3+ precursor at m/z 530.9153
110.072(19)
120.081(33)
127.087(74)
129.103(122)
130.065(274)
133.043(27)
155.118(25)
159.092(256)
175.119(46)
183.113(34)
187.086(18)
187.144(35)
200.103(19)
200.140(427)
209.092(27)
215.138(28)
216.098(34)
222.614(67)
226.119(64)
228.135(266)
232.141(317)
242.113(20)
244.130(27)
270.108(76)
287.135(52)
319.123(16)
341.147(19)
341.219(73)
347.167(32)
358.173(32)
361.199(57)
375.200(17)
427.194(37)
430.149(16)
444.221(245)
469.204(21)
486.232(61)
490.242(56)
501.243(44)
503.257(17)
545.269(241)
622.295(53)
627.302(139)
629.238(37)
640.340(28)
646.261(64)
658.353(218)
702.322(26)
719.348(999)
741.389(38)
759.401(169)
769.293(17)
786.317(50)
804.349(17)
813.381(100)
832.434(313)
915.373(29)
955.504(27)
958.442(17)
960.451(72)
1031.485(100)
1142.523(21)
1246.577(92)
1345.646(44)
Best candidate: [Carbamyl]-KDAQC[Carbamidomethyl]WTLTPDGR [possible, 40%] / K[Carbamyl]DAQC[Carbamidomethyl]WTLTPDGR [unlikely, 35%]
Too few site-determining ions to place the modification firmly.
Precursor neutral mass: 1589.724 Da
Peak annotations for the first candidate:
- 133.04: imm C(cam)
- 159.09: imm W
- 175.12: y1
- 222.61: y4 2+
- 232.14: y2
- 270.11: b2-NH3
- 287.14: b2
- 341.15: b3-NH3
- 347.17: y3
- 358.17: b3
- 427.19: y4-NH3
- 444.22: y4
- 469.20: b4-NH3
- 486.23: b4
- 545.27: y5
- 629.24: b5-NH3
- 640.34: y6-H2O
- 646.26: b5
- 658.35: y6
- 741.39: y7-H2O
- 759.40: y7
- 915.37: b7-H2O

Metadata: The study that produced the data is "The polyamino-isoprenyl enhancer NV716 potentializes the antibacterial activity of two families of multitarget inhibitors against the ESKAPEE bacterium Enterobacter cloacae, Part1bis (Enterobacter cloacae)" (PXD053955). Species: Enterobacter cloacae. Recorded for this sample: strain: ATCC 23355; material: cell lysate; extract: streptavidin enrichment of click-labelled proteins. Cleaved with trypsin. The spectra were recorded on Q Exactive Plus. The software merged each recognised isotope cluster into one peak at charge 1.